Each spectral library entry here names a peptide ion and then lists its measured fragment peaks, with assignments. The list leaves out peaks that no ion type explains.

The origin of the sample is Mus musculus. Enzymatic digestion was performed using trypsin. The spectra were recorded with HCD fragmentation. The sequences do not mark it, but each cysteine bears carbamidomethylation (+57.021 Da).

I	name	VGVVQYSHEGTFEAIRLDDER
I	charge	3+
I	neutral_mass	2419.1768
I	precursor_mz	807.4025
304.161; 100% y_2
256.165; 34% b_3
969.454; 31% y_16^2
887.922; 27% y_15^2
175.119; 22% y_1
1024.973; 16% y_17-NH3^2
1033.482; 16% y_17^2
136.076; 16% imm(Y)
228.135; 12% int(VQ)
844.404; 12% y_14^2
1059.021; 10% b_19^2
327.239; 10% a_4
711.355; 10% y_12^2
1083.019; 10% y_18^2
419.189; 10% y_3
120.081; 9% imm(F)
722.346; 7% y_18^3
157.097; 7% b_2
129.102; 7% a_2
776.378; 7% y_13^2 isotope
355.233; 7% b_4
775.878; 6% y_13^2
384.224; 5% int(GVVQ)
110.072; 5% imm(H)
774.376; 4% y_20^3
101.072; 4% imm(Q)
960.947; 4% y_16-NH3^2
1024.478; 4% y_17-H2O^2
647.301; 3% y_5
292.130; 3% int(QY)
878.917; 3% y_15-H2O^2
327.202; 3% int(VVQ)
102.056; 3% imm(E)
494.266; 3% y_8^2
287.135; 3% y_2-NH3
960.452; 3% y_16-H2O^2
483.293; 2% b_5
1050.512; 2% b_19-NH3^2
801.729; 2% precursor-NH3^3
999.492; 2% b_9
Assignment confidence: firm

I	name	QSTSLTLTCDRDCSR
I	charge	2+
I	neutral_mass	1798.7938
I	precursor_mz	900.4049
891.894; 100% precursor-NH3^2
891.399; 48% precursor-H2O^2
422.182; 25% y_3
693.310; 11% y_5
1378.628; 9% b_12
175.119; 9% y_1
1052.388; 8% y_8-NH3
1266.524; 6% y_10-NH3
537.209; 6% y_4
1165.473; 4% y_9-NH3
951.342; 4% y_7-NH3
386.167; 3% b_4-H2O
216.098; 3% b_2
676.285; 3% y_5-NH3
601.284; 3% b_6-NH3
188.103; 3% a_2
792.861; 3% y_13^2
112.087; 3% imm(R-NH3)
675.299; 3% y_5-H2O
1361.604; 3% b_12-NH3
836.878; 2% y_14^2 isotope
387.148; 2% b_4-NH3
262.151; 2% y_2
299.135; 2% b_3-H2O
101.071; 2% a_1
836.375; 2% y_14^2
404.176; 2% b_4
519.198; 2% y_4-H2O
1466.637; 2% y_12-NH3
1567.675; 2% y_13-NH3
317.146; 2% b_3
1089.488; 1% b_10-H2O
535.214; 1% y_8^2
1360.613; 1% b_12-H2O
499.251; 1% b_5-H2O
698.818; 1% y_11^2
600.298; 1% b_6-H2O
Assignment confidence: firm

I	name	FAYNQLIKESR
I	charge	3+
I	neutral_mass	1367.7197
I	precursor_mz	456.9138
120.081; 100% imm(F)
136.076; 24% imm(Y)
191.118; 20% a_2
632.373; 14% y_5
262.151; 14% y_2
745.457; 11% y_6
519.290; 10% y_4
494.283; 8% y_8^2
207.113; 7% int(AY-CO)
575.814; 7% y_9^2
611.332; 7% y_10^2
219.113; 7% b_2
175.119; 7% y_1
391.194; 6% y_3
243.109; 6% int(NQ)
873.515; 6% y_7
278.113; 5% int(YN)
987.558; 4% y_8
101.071; 4% imm(Q)
406.172; 4% int(YNQ)
428.256; 3% y_7-H2O^2
428.749; 3% y_7-NH3^2
235.107; 2% int(AY)
356.192; 2% int(NQL)
485.769; 2% y_8-NH3^2
437.260; 2% y_7^2
567.301; 2% y_9-NH3^2
856.491; 1% y_7-NH3
970.532; 1% y_8-NH3
242.150; 1% int(QL)
214.155; 1% int(QL-CO)
373.183; 1% y_3-H2O
242.187; 1% int(IK)
602.823; 1% y_10-NH3^2
Assignment confidence: firm

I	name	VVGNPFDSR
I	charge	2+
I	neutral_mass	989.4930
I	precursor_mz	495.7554
171.149; 100% a_2
792.364; 89% y_7
262.151; 58% y_2
621.299; 51% y_5
199.144; 34% b_2
120.081; 32% imm(F)
129.102; 22% int(VG-CO)
175.119; 21% y_1
311.153; 17% y_5^2
891.432; 10% y_8
256.165; 7% b_3
360.155; 6% y_3-NH3
735.342; 6% y_6
604.270; 6% y_5-NH3
377.178; 6% y_3
524.247; 5% y_4
158.092; 5% y_1-NH3
235.108; 5% int(FD-CO)
271.140; 4% int(VGN)
269.124; 4% int(GNP)
212.103; 4% int(NP)
172.072; 3% int(GN)
775.339; 3% y_7-NH3
112.087; 3% imm(R-NH3)
157.097; 3% int(VG)
263.103; 3% int(FD)
245.129; 3% int(PF)
Assignment confidence: firm